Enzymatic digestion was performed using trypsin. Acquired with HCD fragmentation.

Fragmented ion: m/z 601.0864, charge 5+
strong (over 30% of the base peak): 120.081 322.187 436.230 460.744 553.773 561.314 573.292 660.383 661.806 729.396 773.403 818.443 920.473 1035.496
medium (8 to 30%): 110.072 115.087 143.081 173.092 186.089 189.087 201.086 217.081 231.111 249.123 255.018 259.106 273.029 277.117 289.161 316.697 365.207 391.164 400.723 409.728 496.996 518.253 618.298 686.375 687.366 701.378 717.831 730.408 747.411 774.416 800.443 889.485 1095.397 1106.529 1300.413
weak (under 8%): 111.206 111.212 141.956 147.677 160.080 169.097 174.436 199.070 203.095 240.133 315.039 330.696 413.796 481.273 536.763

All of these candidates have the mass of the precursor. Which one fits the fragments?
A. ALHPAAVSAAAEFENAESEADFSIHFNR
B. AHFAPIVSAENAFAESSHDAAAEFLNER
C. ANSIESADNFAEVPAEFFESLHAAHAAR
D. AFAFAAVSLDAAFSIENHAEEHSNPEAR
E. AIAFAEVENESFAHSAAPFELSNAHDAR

Pick A, ALHPAAVSAAAEFENAESEADFSIHFNR.

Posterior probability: 99%
Explained peaks: immonium H at 110.072, int(AA-CO) at 115.087, immonium F at 120.081, int(AA) at 143.081, int(PA) at 169.097, int(AE-CO) at 173.092, int(NA) at 186.089, int(ES-CO) at 189.087, int(ES-H2O) at 199.070, int(AE) at 201.086, int(ES) at 217.081, int(PAA) at 240.133, int(EF-CO) at 249.123, int(EF-H2O) at 259.106, int(EF) at 277.117, y2 at 289.161, b3 at 322.187, b7^2 at 330.696, b8-H2O^2 at 365.207, b9-H2O^2 at 400.723, b9^2 at 409.728, y3 at 436.230, y7^2 at 460.744, y8^2 at 518.253, y9^2 at 553.773, b6 at 561.314, y4 at 573.292, y10^2 at 618.298, b7 at 660.383, y11^2 at 661.806, y5 at 686.375, b8-H2O at 729.396, b8 at 747.411, y6 at 773.403, b9-H2O at 800.443, b9 at 818.443, b10 at 889.485, y7 at 920.473, y8 at 1035.496, y9 at 1106.529